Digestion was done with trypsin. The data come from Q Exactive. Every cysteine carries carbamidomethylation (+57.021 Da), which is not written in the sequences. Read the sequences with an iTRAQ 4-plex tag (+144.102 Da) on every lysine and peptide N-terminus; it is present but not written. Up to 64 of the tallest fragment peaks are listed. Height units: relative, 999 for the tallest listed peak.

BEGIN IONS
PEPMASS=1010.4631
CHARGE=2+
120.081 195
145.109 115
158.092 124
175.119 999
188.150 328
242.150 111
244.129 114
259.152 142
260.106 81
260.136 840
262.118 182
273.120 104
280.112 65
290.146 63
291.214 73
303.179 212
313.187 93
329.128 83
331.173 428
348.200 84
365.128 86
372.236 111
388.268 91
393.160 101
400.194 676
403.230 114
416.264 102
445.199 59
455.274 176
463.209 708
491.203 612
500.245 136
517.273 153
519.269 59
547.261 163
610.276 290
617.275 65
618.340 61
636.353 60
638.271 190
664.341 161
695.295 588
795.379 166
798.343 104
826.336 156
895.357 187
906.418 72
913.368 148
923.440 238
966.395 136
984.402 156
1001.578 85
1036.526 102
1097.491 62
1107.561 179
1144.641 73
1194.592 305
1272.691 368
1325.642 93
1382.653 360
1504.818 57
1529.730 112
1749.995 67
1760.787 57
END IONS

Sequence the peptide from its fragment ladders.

A precursor at m/z 1010.4631 with charge 2+ means a neutral mass of 2018.912 Da.

y series, C-terminal end first, starting from the mass of water plus a proton (19.018):
y1 175.119: +156.101 = R
y2 290.146: +115.027 = D
y3 403.230: +113.084 = L/I
y4 517.273: +114.043 = N
y5 664.341: +147.068 = F
y6 795.379: +131.038 = M
y7 923.440: +128.061 = Q
y8 1036.526: +113.086 = L/I
y9 1107.561: +71.035 = A
y10 1194.592: +87.031 = S
y11 1325.642: +131.050 = M
y12 1382.653: +57.011 = G
y13 1529.730: +147.077 = F
y15 1760.787: +231.057 = maybe A + C(+57.02); order not shown
Spacing between the final y ion and MH+: 259.13 = D with the terminal +144.10

Start at 1.007 (a proton) and follow the b series from the N-terminus:
b1 260.136: +259.129 = D with the terminal +144.10
b2 331.173: +71.037 = A
b3 491.203: +160.030 = C(+57.02)
b4 638.271: +147.068 = F
b5 695.295: +57.024 = G
b6 826.336: +131.041 = M
b7 913.368: +87.032 = S
b8 984.402: +71.034 = A
b9 1097.491: +113.089 = L/I

Match = DACFGMSAIQMFNLDR, mass (calc.) = 2018.913 Da. The mass differences alone cannot distinguish L from I.

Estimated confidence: 99%
Labelled peaks:
- 175.119: y1 +R
- 290.146: y2 +D
- 403.230: y3 +L
- 517.273: y4 +N
- 664.341: y5 +F
- 795.379: y6 +M
- 923.440: y7 +Q
- 1036.526: y8 +I
- 1107.561: y9 +A
- 1194.592: y10 +S
- 1325.642: y11 +M
- 1382.653: y12 +G
- 1529.730: y13 +F
- 1760.787: y15 +AC
- 260.136: b1 +D
- 331.173: b2 +A
- 491.203: b3 +C
- 638.271: b4 +F
- 695.295: b5 +G
- 826.336: b6 +M
- 913.368: b7 +S
- 984.402: b8 +A
- 1097.491: b9 +I
- 158.092: y1-NH3
- 273.120: y2-NH3
- 500.245: y4-NH3
- 906.418: y7-NH3
- 895.357: b7-H2O
- 966.395: b8-H2O
- 303.179: a2
- 463.209: a3
- 610.276: a4
- 798.343: a6
- 242.150: IQ internal
- 260.106: QM internal
- 262.118: FN internal
- 313.187: AIQ internal
- 365.128: CFG internal
- 393.160: MFN internal
- 120.081: Imm-F
- 145.109: whole tag